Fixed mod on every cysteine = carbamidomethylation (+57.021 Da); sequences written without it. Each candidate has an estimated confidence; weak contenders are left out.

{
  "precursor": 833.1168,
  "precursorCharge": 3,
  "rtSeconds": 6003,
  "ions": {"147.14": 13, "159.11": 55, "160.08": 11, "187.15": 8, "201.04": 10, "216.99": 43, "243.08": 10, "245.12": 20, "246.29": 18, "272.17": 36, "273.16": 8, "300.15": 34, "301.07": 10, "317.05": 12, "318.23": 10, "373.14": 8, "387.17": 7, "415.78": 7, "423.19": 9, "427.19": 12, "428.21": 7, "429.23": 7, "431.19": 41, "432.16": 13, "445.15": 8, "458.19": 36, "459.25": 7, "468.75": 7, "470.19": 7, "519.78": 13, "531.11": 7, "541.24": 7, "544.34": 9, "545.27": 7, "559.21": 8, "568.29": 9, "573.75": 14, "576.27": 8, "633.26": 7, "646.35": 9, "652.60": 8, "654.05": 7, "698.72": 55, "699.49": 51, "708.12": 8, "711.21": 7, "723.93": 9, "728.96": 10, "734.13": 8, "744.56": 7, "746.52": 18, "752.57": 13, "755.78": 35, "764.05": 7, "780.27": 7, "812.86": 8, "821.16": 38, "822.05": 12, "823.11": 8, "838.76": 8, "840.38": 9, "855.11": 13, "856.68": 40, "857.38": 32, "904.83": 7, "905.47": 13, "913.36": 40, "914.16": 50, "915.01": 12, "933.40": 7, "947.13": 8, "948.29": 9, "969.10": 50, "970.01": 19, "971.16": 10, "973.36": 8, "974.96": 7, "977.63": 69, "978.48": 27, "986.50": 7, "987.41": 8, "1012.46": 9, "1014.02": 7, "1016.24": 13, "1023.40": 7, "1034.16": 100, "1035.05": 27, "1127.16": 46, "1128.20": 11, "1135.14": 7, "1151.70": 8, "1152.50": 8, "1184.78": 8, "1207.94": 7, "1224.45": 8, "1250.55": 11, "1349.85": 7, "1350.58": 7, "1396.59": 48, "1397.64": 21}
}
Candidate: MLWIQNAMIPELNRVDDVLVK
Confidence: 99%
Competing matches: -
Chemical formula: C112H185N29O31S2; Share of listed intensity explained: 47%; Bonds covered: 11 of 20; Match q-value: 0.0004; Protein match: Amidohydrolase family protein (HMPREF0389_00790, D6GQ15); Order not shown by the fragments: M1-L2, P10-V15, V18-V20
Ions assigned:
ion	m/z
y_18^2	1034.16
y_17^2	977.63
imm(W)	159.11
y_12^2	698.72
y_12	1396.59
y_19^2	1127.16
a_2	216.99
b_3	431.19
y_15^2	856.68
y_16^2	913.36
y_14^2	821.16
y_4	458.19
y_13^2	755.78
b_7	857.38
y_12 13C	1397.64
b_2	245.12
y_13-H2O^2	746.52
y_1	147.14
b_15^2	905.47
b_3 13C	432.16
b_4	544.34
b_7-NH3	840.38
y_4 13C	459.25

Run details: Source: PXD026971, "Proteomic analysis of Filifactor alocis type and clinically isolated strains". Species of origin: Filifactor alocis. Sample details: material: cells; medium: fastidious anaerobe agar; time: 3 days; extract: tryptic digest (PreOmics iST). Digestion protease: trypsin. Tandem mass spectra were obtained on Orbitrap Fusion by means of HCD fragmentation. MS2 resolution: low (0.5 m/z tolerance).